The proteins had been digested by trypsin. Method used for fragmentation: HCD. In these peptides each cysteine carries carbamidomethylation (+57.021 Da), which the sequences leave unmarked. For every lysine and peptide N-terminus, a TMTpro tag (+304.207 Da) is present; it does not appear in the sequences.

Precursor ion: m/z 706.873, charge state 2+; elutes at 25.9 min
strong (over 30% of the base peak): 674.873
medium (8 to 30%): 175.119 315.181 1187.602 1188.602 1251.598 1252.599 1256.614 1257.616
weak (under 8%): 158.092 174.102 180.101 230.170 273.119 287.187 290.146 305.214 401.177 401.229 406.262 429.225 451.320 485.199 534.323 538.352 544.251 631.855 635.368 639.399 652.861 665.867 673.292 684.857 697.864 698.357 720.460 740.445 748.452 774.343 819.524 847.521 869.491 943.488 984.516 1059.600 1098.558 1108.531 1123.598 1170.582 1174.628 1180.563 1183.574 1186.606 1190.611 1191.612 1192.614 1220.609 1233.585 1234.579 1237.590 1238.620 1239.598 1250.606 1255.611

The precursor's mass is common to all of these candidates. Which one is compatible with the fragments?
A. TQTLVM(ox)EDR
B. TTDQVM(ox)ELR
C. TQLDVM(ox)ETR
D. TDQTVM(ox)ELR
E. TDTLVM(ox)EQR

A fits best.

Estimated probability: 0.99
Explained peaks: precursor-CH4SO 2+ = 674.873, y1 = 175.119, precursor-H2O 2+ = 697.864, y2 = 290.146, b5 = 847.521, b4 = 748.452, b8-CH4SO = 1174.628, precursor-NH3 2+ = 698.357, a5 = 819.524, b1 = 406.262, b3 = 635.368, b8 = 1238.620, y8-CH4SO = 943.488, b7-CH4SO = 1059.600, b2 = 534.323, a4 = 720.460, b7 = 1123.598, y1-NH3 = 158.092, y3-H2O = 401.177, tag ion = 305.214, y2-NH3 = 273.119, b8-H2O = 1220.609